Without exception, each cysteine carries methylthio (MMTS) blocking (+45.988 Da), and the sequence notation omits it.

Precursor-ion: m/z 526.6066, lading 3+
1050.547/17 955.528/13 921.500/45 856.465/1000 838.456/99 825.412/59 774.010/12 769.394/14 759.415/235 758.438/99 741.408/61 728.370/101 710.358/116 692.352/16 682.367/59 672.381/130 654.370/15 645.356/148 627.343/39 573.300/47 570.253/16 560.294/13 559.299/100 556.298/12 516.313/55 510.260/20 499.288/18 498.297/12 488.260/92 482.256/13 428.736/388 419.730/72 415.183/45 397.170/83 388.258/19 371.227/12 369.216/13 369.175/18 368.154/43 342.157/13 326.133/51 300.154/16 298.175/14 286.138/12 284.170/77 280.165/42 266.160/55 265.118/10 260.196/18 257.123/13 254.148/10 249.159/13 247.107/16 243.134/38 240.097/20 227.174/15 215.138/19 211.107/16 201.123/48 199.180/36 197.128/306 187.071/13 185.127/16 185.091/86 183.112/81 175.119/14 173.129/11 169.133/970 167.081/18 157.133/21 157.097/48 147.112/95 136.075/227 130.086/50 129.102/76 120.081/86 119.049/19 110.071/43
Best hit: EVDAIEYLEQQLK (99%)
Molecular formula: C70H112N16O25; Theoretical neutral mass: 1576.7985 Da; Protein match: Calcium permeable stress-gated cation channel 1 (CSC1, Q06538)
Peak assignments:
imm. Y	136.075
y(5)+	645.356
y(6)+	758.438
y(1)+	147.112
b(4)-H2O+	397.170
y(1)-H2O+	129.102
y(6)-NH3+	741.408
y(4)+	516.313
b(3)-H2O+	326.133
y(1)-NH3+	130.086
a(2)+	201.123
y(7)+	921.500
b(4)+	415.183
y(5)-H2O+	627.343
b(5)-H2O+	510.260
y(3)+	388.258
y(4)-NH3+	499.288
y(2)+	260.196
y(8)+	1050.547
b(2)-H2O+	211.107
y(3)-NH3+	371.227

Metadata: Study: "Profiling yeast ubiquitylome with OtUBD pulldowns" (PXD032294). Organism: Saccharomyces cerevisiae. Sample details: material: whole cell lysate, affinity pulldown eluate; medium: YPD; time: mid-exponential phase. Peptides were generated by digestion with trypsin. MS used: Q Exactive.